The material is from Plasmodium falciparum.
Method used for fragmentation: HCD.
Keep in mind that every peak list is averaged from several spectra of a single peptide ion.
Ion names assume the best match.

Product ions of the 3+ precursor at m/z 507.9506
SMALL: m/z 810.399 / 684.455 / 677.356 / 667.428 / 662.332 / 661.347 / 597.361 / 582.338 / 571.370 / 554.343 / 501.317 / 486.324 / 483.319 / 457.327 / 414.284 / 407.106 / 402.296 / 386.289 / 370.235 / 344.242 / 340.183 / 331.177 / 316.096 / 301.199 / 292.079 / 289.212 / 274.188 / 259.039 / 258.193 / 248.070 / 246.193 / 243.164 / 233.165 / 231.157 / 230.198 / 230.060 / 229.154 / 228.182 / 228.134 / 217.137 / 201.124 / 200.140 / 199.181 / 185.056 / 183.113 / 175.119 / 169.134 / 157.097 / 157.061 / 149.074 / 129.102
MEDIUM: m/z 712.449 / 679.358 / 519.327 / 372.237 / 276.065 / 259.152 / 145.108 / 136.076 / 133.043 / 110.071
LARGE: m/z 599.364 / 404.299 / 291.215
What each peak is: y1 +K[iTRAQ4plex] (291.215), y2 +I (404.299), y3 +D (519.327), y4 +C[Carbamidomethyl] (679.358), y4^2 (340.183), y5 +M (810.399), b1 +[iTRAQ4plex]-N (259.152), b2 +I (372.237), b4 +LN (599.364), b5 +I (712.449), y1-NH3 (274.188), y2-H2O (386.289), y3-H2O (501.317), y4-H2O (661.347), y4-NH3 (662.332), y4-H2O^2 (331.177), b4-NH3 (582.338), a1 (231.157), a2 (344.242), a3 (457.327), a4 (571.370), a5 (684.455), internal-LN-CO (200.140), internal-LN (228.134), internal-C[Carbamidomethyl]D-CO (248.070), internal-C[Carbamidomethyl]D (276.065), internal-MC[Carbamidomethyl] (292.079), internal-MC[Carbamidomethyl]D (407.106), imm. C(cam) (133.043), tag ion (145.108)
Candidate: [iTRAQ4plex]-NILNIMC[Carbamidomethyl]DIK[iTRAQ4plex] 99%
Elemental formula: C60[13C]6H116N16[15N]2O18S2 | Intensity explained: 80% | Backbone bonds with an ion: 8 of 9